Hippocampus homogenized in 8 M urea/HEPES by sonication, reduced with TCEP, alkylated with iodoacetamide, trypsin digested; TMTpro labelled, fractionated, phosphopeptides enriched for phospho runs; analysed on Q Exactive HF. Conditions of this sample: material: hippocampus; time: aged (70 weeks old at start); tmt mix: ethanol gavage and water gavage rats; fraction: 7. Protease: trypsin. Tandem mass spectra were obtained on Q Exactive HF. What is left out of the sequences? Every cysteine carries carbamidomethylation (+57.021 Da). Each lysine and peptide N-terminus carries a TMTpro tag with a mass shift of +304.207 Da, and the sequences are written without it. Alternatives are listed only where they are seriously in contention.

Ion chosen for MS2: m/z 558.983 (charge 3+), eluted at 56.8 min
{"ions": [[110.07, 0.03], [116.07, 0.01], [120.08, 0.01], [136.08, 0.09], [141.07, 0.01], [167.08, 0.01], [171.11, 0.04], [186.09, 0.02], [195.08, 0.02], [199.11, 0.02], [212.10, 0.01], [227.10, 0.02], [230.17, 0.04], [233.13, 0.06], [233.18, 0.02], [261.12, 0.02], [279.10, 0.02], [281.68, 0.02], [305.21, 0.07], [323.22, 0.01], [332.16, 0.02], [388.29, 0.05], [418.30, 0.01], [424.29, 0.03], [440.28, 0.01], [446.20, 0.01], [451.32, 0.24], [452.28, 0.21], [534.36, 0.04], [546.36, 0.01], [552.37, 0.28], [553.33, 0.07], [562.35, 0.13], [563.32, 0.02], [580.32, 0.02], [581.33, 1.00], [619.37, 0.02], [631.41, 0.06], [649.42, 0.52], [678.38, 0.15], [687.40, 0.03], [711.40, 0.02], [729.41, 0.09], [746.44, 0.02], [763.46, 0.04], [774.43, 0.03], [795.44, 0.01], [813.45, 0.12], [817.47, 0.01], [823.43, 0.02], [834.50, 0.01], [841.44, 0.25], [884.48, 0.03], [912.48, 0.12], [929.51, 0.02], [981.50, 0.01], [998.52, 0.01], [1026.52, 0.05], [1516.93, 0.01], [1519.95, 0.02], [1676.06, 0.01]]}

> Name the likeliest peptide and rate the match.
FEPYANPTK (prob. 99%)

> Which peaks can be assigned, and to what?
y1 +K (451.32); y2 +T (552.37); y3 +P (649.42); y4 +N (763.46); y5 +A (834.50); b1 +F (452.28); b2 +E (581.33); b3 +P (678.38); b4 +Y (841.44); b5 +A (912.48); b6 +N (1026.52); y2-H2O (534.36); y3-H2O (631.41); y4-NH3 (746.44); y5-NH3 (817.47); b2-H2O (563.32); b4-H2O (823.43); a1 (424.29); a2 (553.33); a4 (813.45); a5 (884.48); a6 (998.52); internal PT-CO (171.11); internal AN (186.09); internal PT (199.11); internal NP (212.10); internal EP (227.10); internal PY-CO (233.13); internal PY (261.12); internal PYA (332.16); internal PYAN (446.20); F immonium (120.08); Y immonium (136.08); whole tag (305.21)

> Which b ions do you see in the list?
b1, b2, b3, b4, b5 and b6.

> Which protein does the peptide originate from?
Heterogeneous nuclear ribonucleoprotein M (Hnrnpm, Q62826), residues 60 to 68.

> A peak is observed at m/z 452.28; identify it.
m/z 452.28 = b1; the first residue (F), charge 1+.